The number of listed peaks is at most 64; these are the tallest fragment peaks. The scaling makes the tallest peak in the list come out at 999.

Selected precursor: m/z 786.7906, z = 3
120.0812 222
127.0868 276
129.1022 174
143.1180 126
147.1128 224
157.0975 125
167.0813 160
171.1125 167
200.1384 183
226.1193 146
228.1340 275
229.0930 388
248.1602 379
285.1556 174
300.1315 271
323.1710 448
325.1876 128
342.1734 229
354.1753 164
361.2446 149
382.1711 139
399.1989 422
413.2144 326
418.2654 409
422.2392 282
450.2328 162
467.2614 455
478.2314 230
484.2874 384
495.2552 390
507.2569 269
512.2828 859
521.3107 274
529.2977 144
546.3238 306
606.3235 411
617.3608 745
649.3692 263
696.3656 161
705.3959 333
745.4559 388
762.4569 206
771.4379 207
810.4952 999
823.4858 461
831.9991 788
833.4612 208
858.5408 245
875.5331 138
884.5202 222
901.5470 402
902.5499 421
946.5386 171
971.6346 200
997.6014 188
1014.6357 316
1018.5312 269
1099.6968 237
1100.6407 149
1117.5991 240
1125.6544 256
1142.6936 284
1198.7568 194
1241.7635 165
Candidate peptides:
1. VANNLPSPPQVVQLLK[+43.0058]AQGLTK, 90%
Elemental formula: C105H180N30O31; Matched intensity: 71%; Bond coverage: 16 of 21; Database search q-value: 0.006; Order not fixed by the main ion series: V1-A2, P6-S7, P8-Q10, L15-K16
Peak assignments: 147.11 -> y(1) +K, 248.16 -> y(2) +T, 361.24 -> y(3) +L, 418.27 -> y(4) +G, 546.32 -> y(5) +Q, 617.36 -> y(6) +A, 901.55 -> y(8) +LK[+43.0058], 1014.64 -> y(9) +L, 1142.69 -> y(10) +Q, 1241.76 -> y(11) +V, 832.00 -> y(15)^2, 171.11 -> b(2) +VA, 285.16 -> b(3) +N, 399.20 -> b(4) +N, 512.28 -> b(5) +L, 696.37 -> b(7) +PS, 1018.53 -> b(10) +PPQ, 1117.60 -> b(11) +V, 129.10 -> y(1)-H2O, 529.30 -> y(5)-NH3, 771.44 -> y(7)-NH3, 884.52 -> y(8)-NH3, 997.60 -> y(9)-NH3, 1125.65 -> y(10)-NH3, 823.49 -> y(15)-NH3^2, 382.17 -> b(4)-NH3, 495.26 -> b(5)-NH3, 143.12 -> a(2), 484.29 -> a(5), 200.14 -> int NL-CO, 226.12 -> int PQ, 228.13 -> int NL, 229.09 -> int NN, 300.13 -> int ANN, 323.17 -> int PPQ, 325.19 -> int NLP, 413.21 -> int ANNL, 422.24 -> int PPQV, 507.26 -> int PSPPQ, 521.31 -> int PPQVV, 606.32 -> int PSPPQV, 649.37 -> int PPQVVQ, 902.55 -> y(8) iso1

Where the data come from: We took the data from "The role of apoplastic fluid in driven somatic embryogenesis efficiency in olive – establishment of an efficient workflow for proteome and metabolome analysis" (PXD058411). Sample source (organism): Olea europaea subsp. europaea. Conditions of this sample: strain: cultivar Galega vulgar, embryogenic line; material: conditioned culture medium (secretome). The protease used was trypsin. Instrument | Orbitrap Exploris 240.